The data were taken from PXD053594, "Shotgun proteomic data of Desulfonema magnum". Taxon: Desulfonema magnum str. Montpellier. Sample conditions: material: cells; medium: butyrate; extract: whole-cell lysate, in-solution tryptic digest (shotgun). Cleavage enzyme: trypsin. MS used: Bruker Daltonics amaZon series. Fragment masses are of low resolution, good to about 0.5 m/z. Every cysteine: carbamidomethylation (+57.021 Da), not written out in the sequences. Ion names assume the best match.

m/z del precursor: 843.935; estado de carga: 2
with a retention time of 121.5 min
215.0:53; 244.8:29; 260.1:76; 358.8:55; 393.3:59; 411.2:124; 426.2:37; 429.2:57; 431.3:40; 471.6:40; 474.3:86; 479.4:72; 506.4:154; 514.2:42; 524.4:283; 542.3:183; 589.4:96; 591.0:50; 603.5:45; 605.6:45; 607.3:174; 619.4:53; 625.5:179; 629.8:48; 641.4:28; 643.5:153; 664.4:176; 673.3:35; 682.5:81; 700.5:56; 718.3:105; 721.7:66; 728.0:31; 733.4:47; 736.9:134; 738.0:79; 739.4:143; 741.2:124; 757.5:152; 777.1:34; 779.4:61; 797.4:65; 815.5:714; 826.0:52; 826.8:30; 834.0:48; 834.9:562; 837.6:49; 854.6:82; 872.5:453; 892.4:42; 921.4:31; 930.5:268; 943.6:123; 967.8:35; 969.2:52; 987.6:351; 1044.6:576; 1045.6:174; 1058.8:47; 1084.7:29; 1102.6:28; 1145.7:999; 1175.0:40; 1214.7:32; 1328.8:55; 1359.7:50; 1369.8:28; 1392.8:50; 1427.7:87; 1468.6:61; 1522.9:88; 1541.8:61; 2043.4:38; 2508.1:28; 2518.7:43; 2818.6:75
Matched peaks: 215.0 -> b2, 260.1 -> y2, 411.2 -> b4-H2O, 429.2 -> b4, 474.3 -> y4, 524.4 -> b5-H2O, 542.3 -> b5, 603.5 -> y5, 625.5 -> b6-H2O, 629.8 -> y12²⁺, 643.5 -> b6, 682.5 -> b7-H2O, 700.5 -> b7, 718.3 -> y6, 728.0 -> y14-H2O²⁺, 736.9 -> y14²⁺, 739.4 -> b8-H2O, 757.5 -> b8, 797.4 -> y7-H2O, 815.5 -> y7, 834.9 -> parent-H2O²⁺, 854.6 -> b9-H2O, 872.5 -> b9, 930.5 -> y8, 987.6 -> y9, 1044.6 -> y10, 1045.6 -> y10 M+1, 1084.7 -> b11, 1145.7 -> y11, 1328.8 -> b13, 1359.7 -> y13, 1427.7 -> b14, 1522.9 -> b15-H2O
Peptide call: LTLTITGGDPDEDVLK
Confidence in the match: 0.99
Alternative assignments: none
Modifications: none | Calculated mass: 1685.8723 Da | Bond coverage: 13 of 15 | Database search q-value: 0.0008 | Neutral mass: 1685.855 Da